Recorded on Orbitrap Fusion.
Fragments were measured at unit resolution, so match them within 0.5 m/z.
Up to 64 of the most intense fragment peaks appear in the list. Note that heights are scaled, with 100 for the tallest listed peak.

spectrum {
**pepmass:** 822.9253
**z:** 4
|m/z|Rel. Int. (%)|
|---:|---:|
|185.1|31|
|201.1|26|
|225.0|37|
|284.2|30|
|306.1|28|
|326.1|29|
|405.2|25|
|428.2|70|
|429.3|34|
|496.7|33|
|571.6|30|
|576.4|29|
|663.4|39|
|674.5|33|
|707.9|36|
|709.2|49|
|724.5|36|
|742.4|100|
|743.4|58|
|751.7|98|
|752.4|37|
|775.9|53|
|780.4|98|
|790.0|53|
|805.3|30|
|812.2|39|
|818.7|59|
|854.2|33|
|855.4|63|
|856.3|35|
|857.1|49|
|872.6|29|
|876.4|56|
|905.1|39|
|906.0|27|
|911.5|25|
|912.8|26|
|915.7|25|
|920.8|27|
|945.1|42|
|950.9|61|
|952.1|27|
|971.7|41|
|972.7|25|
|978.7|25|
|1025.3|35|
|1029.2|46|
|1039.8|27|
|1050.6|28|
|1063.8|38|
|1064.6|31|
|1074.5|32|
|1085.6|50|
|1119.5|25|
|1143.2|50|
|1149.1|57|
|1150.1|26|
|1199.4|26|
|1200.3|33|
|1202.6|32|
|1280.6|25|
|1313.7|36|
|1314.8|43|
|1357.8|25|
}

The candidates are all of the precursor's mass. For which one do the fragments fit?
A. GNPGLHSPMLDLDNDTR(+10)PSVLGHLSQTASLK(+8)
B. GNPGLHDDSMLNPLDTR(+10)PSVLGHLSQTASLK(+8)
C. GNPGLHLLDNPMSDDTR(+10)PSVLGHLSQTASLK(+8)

A
Matched b and y ions: 27 for A, 17 for B and 18 for C.

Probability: 99%
Peak annotations: y_7 at 742.4; y_8 at 855.4; y_26^3 at 950.9; parent-18^4 at 818.7; y_7 13C at 743.4; b_22^2 at 1149.1; y_24^3 at 876.4; y_21^2 at 1143.2; y_20^2 at 1085.6; y_16^2 at 857.1; y_19^2 at 1029.2; y_18^2 at 971.7; b_23^3 at 812.2; b_7 at 663.4; y_24^2 at 1313.7; y_8 13C at 856.3; b_13^2 at 674.5; b_4 at 326.1; b_6 at 576.4; y_22^2 at 1199.4; b_11 at 1119.5